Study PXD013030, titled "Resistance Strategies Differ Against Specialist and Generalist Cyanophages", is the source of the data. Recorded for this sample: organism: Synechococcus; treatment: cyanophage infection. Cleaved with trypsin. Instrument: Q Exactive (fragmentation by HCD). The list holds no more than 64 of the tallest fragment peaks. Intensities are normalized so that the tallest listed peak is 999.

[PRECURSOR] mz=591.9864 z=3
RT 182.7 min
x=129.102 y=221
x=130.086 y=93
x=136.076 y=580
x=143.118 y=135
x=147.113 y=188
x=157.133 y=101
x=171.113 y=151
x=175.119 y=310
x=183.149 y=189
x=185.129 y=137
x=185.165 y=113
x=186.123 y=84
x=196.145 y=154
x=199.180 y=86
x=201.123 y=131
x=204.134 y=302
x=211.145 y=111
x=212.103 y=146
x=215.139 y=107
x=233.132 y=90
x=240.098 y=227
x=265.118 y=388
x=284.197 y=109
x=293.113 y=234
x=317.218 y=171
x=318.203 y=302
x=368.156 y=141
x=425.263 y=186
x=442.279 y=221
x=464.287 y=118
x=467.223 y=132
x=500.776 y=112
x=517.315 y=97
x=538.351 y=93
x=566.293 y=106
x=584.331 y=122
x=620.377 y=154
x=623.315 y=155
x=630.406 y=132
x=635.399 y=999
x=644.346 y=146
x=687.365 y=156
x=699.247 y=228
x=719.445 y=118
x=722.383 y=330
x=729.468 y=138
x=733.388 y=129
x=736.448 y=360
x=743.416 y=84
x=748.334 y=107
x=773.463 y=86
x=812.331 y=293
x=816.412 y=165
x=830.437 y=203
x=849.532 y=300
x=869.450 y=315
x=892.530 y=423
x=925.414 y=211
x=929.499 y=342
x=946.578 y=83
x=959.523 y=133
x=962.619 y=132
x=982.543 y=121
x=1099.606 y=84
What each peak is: {"y5": 635.399, "y6": 736.448, "y1": 175.119, "y5++": 318.203, "y7": 849.532, "b7": 812.331, "b6": 699.247, "b8": 925.414, "y3": 425.263, "y8": 962.619, "b7-CH4SO": 748.334, "y4": 538.351}
Leading candidate: M(ox)GFAM(ox)ELILTPIIHR
Match confidence: 99%
Could also be: nothing close
PTMs: oxidation on M1 and oxidation on M5
Monoisotopic mass: 1772.9317 Da
Precursor mass error: +3.2 ppm
Bonds covered: 8 of 14
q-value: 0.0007
Neutral mass: 1772.937 Da